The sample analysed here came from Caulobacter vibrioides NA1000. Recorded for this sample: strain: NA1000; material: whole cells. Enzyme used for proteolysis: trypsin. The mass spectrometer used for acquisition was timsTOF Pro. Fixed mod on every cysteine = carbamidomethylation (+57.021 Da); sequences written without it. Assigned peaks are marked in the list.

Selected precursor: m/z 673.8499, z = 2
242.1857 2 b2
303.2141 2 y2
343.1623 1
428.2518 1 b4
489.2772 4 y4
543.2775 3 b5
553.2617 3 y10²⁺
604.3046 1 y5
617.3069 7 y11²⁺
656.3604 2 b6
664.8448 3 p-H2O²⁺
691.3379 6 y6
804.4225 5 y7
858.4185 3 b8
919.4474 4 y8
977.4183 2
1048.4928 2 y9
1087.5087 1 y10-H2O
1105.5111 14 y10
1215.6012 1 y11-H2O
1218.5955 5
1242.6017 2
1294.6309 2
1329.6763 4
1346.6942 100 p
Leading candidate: LKGEDLSDADRK - 0.99
Chemical formula: C55H95N17O22
Monoisotopic mass: 1345.6838 Da
Backbone bonds with an ion: 9 of 11
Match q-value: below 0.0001
Measured neutral mass: 1345.685 Da
Residues the ladder does not order: A9-D10, R11-K12